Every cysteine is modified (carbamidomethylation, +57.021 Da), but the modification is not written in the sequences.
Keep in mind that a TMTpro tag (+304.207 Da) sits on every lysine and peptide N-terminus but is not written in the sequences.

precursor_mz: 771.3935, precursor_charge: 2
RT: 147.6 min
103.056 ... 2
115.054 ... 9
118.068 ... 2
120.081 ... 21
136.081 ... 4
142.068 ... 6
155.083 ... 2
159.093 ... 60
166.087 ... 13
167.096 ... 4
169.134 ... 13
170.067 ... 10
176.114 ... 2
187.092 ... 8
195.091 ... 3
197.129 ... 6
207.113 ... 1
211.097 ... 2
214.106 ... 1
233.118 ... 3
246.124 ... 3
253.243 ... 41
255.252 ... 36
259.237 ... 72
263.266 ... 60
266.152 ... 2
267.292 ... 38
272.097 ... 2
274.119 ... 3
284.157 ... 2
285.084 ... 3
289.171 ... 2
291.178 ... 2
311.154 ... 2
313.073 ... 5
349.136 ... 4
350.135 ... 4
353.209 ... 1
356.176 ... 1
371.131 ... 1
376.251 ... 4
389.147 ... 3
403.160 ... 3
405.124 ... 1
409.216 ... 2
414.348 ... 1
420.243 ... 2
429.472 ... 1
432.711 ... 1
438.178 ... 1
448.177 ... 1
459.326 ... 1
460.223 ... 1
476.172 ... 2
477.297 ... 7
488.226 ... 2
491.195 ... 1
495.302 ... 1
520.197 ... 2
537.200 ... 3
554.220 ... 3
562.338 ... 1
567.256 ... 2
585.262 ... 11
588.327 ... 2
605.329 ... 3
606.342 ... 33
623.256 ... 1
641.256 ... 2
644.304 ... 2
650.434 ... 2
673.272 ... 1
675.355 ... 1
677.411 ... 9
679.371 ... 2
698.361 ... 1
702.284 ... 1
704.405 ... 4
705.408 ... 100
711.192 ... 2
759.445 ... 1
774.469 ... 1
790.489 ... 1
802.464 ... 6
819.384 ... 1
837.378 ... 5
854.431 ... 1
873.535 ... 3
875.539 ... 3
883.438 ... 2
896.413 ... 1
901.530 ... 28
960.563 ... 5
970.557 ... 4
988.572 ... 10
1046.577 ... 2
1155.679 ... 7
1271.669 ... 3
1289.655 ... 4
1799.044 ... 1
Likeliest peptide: ATEVPVSWDSF (99%)
Modifications: only the fixed ones
Calculated monoisotopic mass: 1540.7734 Da
Precursor mass error: -0.6 ppm
Intensity explained: 47%
Bond coverage: 9 of 10
Precursor neutral mass: 1540.772 Da
Specificity: one end was not made by the enzyme
Ion assignments: 120.081 imm F, 159.093 imm W, 166.087 y1, 169.134 internal VP-CO, 197.129 internal VP, 246.124 internal SW-CO, 274.119 internal SW, 350.135 y3-H2O, 376.251 b1, 389.147 internal SWD, 477.297 b2, 554.220 y4, 585.262 internal PVSWD, 588.327 b3-H2O, 606.342 b3, 641.256 y5, 677.411 a4, 705.408 b4, 774.469 a5, 802.464 b5, 837.378 y7, 873.535 a6, 901.530 b6, 960.563 a7, 970.557 b7-H2O, 988.572 b7, 1271.669 b9-H2O, 1289.655 b9

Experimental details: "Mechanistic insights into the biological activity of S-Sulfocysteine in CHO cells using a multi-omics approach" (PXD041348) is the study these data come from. The material is from Cricetulus griseus. Experimental condition: run type: fraction series; strain: CHO-K1 GS; material: cells; extract: tryptic peptides, high pH reversed-phase fraction; fraction: fraction 2. enzyme=trypsin. Data were collected on timsTOF Pro.